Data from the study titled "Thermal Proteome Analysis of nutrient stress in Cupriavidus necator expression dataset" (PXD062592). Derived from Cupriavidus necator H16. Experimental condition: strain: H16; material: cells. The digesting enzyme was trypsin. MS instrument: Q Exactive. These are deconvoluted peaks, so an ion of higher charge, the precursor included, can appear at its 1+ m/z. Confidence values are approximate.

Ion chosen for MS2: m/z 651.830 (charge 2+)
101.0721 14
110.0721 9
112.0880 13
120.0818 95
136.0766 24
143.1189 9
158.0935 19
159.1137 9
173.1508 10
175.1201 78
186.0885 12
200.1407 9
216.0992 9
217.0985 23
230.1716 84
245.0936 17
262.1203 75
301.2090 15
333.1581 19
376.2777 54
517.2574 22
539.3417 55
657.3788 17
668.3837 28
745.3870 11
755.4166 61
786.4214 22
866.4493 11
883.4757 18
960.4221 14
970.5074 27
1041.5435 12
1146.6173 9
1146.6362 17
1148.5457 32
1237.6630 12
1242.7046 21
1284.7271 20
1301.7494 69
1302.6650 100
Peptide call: FNASQSEYK[TMT6plex]
Reliability: very strong, 99%
Not ruled out: none
Theoretical neutral mass: 1301.6455 Da
Bond coverage: 7 of 8
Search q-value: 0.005
From protein: sn-glycerol-3-phosphate-binding periplasmic protein UgpB (ugpB, Q0K995)
Organism: Cupriavidus necator
Neutral mass: 1301.645 Da
Fragment annotation: Imm-Q at 101.0721, Imm-F at 120.0818, Imm-Y at 136.0766, internal NA-CO at 158.0935, internal NA at 186.0885, internal SQ at 216.0992, whole tag at 230.1716, b2-NH3 at 245.0936, b2 at 262.1203, b3 at 333.1581, y1 at 376.2777, y2 at 539.3417, y3 at 668.3837, y4 at 755.4166, y5-NH3 at 866.4493, y5 at 883.4757, y6 at 970.5074, y7 at 1041.5435, precursor at 1302.6650